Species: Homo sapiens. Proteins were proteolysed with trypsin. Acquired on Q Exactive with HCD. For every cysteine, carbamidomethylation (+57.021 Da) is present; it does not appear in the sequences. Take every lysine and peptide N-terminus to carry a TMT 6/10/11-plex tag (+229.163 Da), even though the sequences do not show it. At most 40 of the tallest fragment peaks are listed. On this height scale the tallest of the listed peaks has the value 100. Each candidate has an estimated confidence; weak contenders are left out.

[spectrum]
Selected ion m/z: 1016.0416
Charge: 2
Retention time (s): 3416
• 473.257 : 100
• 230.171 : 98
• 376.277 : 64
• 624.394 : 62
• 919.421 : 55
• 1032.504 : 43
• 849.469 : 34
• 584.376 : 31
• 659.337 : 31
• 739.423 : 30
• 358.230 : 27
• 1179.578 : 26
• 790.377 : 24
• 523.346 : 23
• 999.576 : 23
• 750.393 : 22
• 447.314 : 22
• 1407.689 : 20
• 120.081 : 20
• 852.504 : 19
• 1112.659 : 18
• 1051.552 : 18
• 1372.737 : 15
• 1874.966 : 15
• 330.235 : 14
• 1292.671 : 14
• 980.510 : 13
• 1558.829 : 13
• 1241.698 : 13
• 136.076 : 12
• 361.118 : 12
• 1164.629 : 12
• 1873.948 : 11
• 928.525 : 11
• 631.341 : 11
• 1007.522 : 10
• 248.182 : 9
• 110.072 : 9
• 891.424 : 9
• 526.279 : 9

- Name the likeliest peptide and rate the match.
  QDWMELFIDTFK [near certain]

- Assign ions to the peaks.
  {"376.277": "y1", "523.346": "y2", "624.394": "y3", "739.423": "y4", "852.504": "y5", "999.576": "y6", "1112.659": "y7", "1241.698": "y8", "1372.737": "y9", "1558.829": "y10", "358.230": "b1", "473.257": "b2", "659.337": "b3", "790.377": "b4", "919.421": "b5", "1032.504": "b6", "1179.578": "b7", "1292.671": "b8", "1407.689": "b9", "330.235": "a1", "631.341": "a3", "891.424": "a5", "1007.522": "precursor-NH3^2", "120.081": "imm(F)", "230.171": "whole tag"}

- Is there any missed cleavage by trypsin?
  It has none.

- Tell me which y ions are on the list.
  y1, y2, y3, y4, y5, y6, y7, y8, y9 and y10.